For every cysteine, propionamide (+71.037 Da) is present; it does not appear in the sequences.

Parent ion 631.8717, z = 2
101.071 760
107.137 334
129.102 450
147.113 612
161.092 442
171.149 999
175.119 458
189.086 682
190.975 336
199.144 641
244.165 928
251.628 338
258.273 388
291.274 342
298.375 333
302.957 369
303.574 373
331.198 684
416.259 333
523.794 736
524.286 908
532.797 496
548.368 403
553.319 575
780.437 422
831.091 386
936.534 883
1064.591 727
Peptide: VVQGVNLHQIR (confidence 99%)
Monoisotopic mass: 1261.7255 Da
Share of listed intensity explained: 47%
Backbone bonds with an ion: 6 of 10
Protein match: FGGY carbohydrate kinase domain-containing protein (FGGY, A0AAA9TQQ4)
Residues: 68-78
Measured neutral mass: 1261.729 Da
Matched peaks:
101.07  immonium Q
171.15  a2
175.12  y1
199.14  b2
416.26  y3
524.29  y9-NH3^2
532.80  y9^2
553.32  y4
780.44  y6
936.53  y8
1064.59  y9

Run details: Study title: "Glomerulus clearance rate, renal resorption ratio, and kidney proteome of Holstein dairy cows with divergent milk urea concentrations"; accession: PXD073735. Sample organism: Bos taurus. The sample: strain: German Holstein; material: kidney cortex and medulla; medium: total mixed ration, 15% crude protein. Digestion was done with trypsin. Acquired on Q Exactive HF.